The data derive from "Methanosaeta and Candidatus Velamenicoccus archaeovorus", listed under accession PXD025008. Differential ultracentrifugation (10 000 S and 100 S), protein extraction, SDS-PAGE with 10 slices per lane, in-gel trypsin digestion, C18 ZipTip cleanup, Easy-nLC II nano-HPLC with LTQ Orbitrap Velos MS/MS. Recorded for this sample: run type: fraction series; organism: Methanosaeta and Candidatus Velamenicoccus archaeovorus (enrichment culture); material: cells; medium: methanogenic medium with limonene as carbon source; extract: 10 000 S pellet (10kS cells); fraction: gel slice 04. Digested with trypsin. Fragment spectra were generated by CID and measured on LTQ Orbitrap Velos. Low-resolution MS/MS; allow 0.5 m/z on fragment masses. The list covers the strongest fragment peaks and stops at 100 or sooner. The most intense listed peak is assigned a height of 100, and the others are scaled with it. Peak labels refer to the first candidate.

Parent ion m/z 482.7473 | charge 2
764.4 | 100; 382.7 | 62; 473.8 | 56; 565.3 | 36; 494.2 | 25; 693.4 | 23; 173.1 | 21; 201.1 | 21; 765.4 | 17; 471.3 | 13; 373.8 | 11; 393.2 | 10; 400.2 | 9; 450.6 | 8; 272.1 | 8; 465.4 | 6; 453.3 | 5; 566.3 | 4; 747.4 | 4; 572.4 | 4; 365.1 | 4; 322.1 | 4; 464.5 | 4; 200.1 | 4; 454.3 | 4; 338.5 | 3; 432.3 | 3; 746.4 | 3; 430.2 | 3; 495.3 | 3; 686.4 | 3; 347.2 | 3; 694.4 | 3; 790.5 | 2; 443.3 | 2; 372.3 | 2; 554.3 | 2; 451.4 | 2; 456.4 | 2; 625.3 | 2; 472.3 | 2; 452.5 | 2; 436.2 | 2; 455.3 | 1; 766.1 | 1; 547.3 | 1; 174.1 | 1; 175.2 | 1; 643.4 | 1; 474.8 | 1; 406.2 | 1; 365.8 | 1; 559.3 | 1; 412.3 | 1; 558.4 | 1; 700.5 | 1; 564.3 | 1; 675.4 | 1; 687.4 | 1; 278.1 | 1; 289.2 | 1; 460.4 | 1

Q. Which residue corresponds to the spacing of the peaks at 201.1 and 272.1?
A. A gap of 71.0 fits alanine (A), residue mass 71.0.

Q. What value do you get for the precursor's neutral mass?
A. 963.480 Da, calculated as (m/z − 1.00728) × 2.

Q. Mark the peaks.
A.
322.1  y2+
393.2  y3+
494.2  y4+
565.3  y5+
693.4  y6+
347.2  y6++
764.4  y7+
382.7  y7++
432.3  y8++
201.1  b2+
272.1  b3+
400.2  b4+
471.3  b5+
572.4  b6+
790.5  b8+
746.4  y7-H2O+
747.4  y7-NH3+
373.8  y7-H2O++
453.3  b5-H2O+
554.3  b6-H2O+
625.3  b7-H2O+
173.1  a2+
372.3  a4+
443.3  a5+
473.8  prec-H2O++
472.3  b5+ isotope
495.3  y4+ isotope
566.3  y5+ isotope
694.4  y6+ isotope
765.4  y7+ isotope

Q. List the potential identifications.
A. TVAQATAM(+15.99)R
Probability: 99%

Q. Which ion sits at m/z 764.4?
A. That peak, m/z 764.4, is y7+: the last 7 residues (AQATAMR), charge 1+.

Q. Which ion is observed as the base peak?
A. The m/z 764.4 peak is y7+, meaning the last 7 residues (AQATAMR), charge 1+.

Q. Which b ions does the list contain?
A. b2, b3, b4, b5, b6 and b8.

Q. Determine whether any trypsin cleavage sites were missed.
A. Count: 0.